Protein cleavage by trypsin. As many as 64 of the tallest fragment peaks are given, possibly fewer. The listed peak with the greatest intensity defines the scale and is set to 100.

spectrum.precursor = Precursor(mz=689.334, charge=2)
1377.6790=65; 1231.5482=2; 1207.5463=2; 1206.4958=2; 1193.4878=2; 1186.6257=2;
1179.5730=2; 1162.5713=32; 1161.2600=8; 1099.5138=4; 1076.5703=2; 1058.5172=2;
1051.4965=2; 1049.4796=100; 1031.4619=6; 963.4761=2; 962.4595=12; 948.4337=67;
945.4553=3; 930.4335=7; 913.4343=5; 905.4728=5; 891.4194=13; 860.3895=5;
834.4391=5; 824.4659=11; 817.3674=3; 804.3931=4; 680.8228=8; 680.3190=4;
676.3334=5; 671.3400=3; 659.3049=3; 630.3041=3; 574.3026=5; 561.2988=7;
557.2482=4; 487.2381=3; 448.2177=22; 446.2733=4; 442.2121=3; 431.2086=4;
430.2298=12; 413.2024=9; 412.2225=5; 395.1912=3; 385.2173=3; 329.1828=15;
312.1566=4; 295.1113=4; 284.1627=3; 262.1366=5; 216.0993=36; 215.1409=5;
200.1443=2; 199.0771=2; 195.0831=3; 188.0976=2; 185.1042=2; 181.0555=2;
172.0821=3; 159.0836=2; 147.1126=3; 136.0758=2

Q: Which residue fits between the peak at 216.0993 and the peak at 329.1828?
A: The distance between the peaks is 113.0835, which fits the residue mass of leucine or isoleucine (L/I), 113.0841.

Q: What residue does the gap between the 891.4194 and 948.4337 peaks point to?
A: Peak-to-peak difference 57.0143; matches glycine (G), residue mass 57.0215.

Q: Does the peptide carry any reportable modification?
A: No modification to report.

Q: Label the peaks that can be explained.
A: 147.11 (y1); 215.14 (int IT); 216.10 (b2); 262.14 (y2); 312.16 (b3-NH3); 329.18 (b3); 412.22 (b4-H2O); 413.20 (b4-NH3); 430.23 (b4); 448.22 (y3); 557.25 (b6-NH3); 561.30 (y4); 630.30 (y11-NH3 2+); 659.30 (y5-NH3); 676.33 (y5); 680.32 (parent-H2O 2+); 680.82 (parent-NH3 2+); 804.39 (y6); 817.37 (b8); 891.42 (y7); 913.43 (b9-NH3); 930.43 (y8-H2O); 948.43 (y8); 1031.46 (y9-H2O); 1049.48 (y9); 1099.51 (b10-NH3); 1162.57 (y10); 1231.55 (b11)

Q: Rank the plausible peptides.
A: TNITGSQDIWDK - 0.99

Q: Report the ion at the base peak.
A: The ion at m/z 1049.4796 is y9, corresponding to the last 9 residues (TGSQDIWDK), charge 1+.